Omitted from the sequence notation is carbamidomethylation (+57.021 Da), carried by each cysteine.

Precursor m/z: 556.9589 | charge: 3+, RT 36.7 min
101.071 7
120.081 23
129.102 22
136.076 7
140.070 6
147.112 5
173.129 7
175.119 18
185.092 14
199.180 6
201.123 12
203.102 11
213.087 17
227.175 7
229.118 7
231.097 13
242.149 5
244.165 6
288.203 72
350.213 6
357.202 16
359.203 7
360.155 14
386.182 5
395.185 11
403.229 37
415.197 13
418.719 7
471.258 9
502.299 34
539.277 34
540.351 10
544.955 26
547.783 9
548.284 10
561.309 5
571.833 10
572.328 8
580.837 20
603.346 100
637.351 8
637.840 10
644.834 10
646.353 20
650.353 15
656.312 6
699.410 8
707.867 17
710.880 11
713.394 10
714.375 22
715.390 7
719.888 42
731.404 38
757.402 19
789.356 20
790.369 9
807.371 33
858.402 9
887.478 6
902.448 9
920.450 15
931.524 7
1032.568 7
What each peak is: y5 at 603.346, y2 at 288.203, y12 2+ at 719.888, y6 at 731.404, y3 at 403.229, y4 at 502.299, b7-H2O at 807.371, imm. F at 120.081, y6-NH3 at 714.375, y11 2+ at 646.353, y10 2+ at 580.837, y1 at 175.119, b2-H2O at 213.087, y6-H2O 2+ at 357.202, b8-H2O at 920.450, b3-H2O at 360.155, b2 at 231.097, internal-SL at 201.123, a2 at 203.102, y12-H2O 2+ at 710.880, y11-NH3 2+ at 637.840, y10-H2O 2+ at 571.833, y6-H2O at 713.394, y10-NH3 2+ at 572.328, y11-H2O 2+ at 637.351, imm. Q at 101.071, y9 at 1032.568, internal-DL at 229.118, internal-SL-CO at 173.129, y8 at 931.524, internal-LQ at 242.149
Candidate: ETFMKTSLQTVDLR [confident, 99%]
Modified residues: none; Molecular formula: C72H121N19O24S; Mass error: -0.2 ppm; Share of listed intensity explained: 64%; Precursor neutral mass: 1667.855 Da; Order not fixed by the main ion series: E1-T2, S7-L8

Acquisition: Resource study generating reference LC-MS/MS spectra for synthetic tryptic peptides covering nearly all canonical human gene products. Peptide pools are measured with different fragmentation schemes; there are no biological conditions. Sample conditions: run type: standard. Note that fragmentation was by HCD. Material: synthetic peptides.